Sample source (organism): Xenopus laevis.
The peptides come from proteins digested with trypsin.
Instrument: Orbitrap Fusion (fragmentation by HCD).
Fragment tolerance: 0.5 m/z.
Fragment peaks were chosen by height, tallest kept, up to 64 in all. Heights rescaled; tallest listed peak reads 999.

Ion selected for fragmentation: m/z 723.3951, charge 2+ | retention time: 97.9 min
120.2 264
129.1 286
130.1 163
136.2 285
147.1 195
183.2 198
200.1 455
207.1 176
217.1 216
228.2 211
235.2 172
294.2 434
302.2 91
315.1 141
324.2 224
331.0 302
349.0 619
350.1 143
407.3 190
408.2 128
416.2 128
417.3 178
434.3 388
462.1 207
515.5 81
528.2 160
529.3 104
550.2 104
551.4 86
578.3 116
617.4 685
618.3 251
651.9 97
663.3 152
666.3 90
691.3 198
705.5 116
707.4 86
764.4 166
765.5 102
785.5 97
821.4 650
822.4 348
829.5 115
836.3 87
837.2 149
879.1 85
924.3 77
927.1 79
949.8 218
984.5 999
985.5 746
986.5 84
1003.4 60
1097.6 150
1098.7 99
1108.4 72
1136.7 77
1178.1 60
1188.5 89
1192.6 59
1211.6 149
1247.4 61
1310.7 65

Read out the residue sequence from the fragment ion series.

Converting the precursor at m/z 723.3951 (2+) to neutral mass gives 1444.776 Da.

The y-ion series, read from the C-terminus, with a start of 19.018 (water plus a proton):
y1 147.1: +128.1 = K/Q
y2 294.2: +147.1 = F
y3 407.3: +113.1 = L/I
y5 617.4: +210.1 = a gap consistent with L/I + P
y6 764.4: +147.0 = F
y7 821.4: +57.0 = G
y8 984.5: +163.1 = Y
y9 1097.6: +113.1 = L/I
y10 1211.6: +114.0 = N
From the final y ion to the full peptide (MH+): 234.2 = residues not identified by this step

b series, read from the N-terminus, starting from a proton (1.007):
b ion 235.2: +234.2 = residues not identified by this step
b ion 349.0: +113.8 = N
b ion 462.1: +113.1 = L/I
b ion 829.5: +367.4 = residues not identified by this step

Putting the steps together: <234.2>NLYGF<210.1>LF(K/Q). This is not a full sequence. Leu and Ile weigh the same, so both are written L.

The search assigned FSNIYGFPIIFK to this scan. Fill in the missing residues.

- FS: calculated 234.100, observed 234.2
- PI: calculated 210.137, observed 210.1
Calculated mass 1444.775 Da; observed 1444.776 Da.

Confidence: 99%
Interpreted peaks: y1 at 147.1; y2 at 294.2; y3 at 407.3; y5 at 617.4; y6 at 764.4; y7 at 821.4; y8 at 984.5; y9 at 1097.6; y10 at 1211.6; b2 at 235.2; b3 at 349.0; b4 at 462.1; b7 at 829.5; y1-18 at 129.1; b2-18 at 217.1; b3-18 at 331.0; a2 at 207.1; a4 at 434.3; Imm-Y at 136.2; b3 iso1 at 350.1; y5 iso1 at 618.3; y6 iso1 at 765.5; y7 iso1 at 822.4; y8 iso1 at 985.5; y9 iso1 at 1098.7